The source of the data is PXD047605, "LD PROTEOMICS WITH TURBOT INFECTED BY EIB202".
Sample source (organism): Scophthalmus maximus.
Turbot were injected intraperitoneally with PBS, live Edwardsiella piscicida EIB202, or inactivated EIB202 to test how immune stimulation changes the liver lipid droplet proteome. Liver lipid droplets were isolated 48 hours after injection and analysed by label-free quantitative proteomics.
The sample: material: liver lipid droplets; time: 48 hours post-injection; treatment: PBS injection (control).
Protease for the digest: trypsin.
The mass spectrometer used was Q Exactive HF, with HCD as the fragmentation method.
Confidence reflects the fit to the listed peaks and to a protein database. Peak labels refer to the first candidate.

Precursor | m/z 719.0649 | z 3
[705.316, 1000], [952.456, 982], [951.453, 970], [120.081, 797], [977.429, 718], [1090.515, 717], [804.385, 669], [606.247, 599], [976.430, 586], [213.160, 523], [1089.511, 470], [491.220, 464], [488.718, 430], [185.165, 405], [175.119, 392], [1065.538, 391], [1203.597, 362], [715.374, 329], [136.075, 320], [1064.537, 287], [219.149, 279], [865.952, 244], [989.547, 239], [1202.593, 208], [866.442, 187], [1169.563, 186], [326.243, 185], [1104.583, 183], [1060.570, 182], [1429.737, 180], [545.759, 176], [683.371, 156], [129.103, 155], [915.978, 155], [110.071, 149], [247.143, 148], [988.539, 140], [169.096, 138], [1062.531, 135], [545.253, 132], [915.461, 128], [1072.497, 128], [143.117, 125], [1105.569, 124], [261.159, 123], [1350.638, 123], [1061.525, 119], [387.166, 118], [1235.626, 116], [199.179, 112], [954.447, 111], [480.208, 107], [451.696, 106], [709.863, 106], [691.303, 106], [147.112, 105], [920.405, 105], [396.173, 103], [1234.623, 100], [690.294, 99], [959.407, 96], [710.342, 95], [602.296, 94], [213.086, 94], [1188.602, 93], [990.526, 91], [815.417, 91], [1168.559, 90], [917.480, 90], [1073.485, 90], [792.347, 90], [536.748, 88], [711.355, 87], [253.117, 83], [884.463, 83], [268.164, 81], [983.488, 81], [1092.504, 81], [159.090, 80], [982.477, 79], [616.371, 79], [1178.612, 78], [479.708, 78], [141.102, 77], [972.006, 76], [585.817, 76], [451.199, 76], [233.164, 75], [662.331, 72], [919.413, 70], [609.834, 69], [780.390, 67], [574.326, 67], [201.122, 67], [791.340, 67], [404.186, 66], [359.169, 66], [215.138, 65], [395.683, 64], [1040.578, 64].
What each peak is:
| m/z | ion |
|---|---|
| 147.112 | y1 +K |
| 1104.583 | y9 |
| 1429.737 | y12 +PDL |
| 715.374 | y12++ |
| 815.417 | y14++ +AE |
| 865.952 | y15++ +T |
| 915.461 | y16++ +V |
| 972.006 | y17++ +I |
| 213.160 | b2 +VL |
| 326.243 | b3 +I |
| 129.103 | y1-H2O |
| 990.526 | y8-NH3 |
| 1040.578 | y9-CH4SO |
| 185.165 | a2 |
| 136.075 | Imm-Y |
Peptide: VLIVTAEPDLPYM[Oxidation]RPPLSK (probable)
Molecular formula: C99H163N23O28S; Matched intensity: 15%; Bond coverage: 7 of 18; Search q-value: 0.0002; Precursor neutral mass: 2154.173 Da; Order not fixed by the main ion series: V1-L2, A6-E7, P8-L10, P11-S18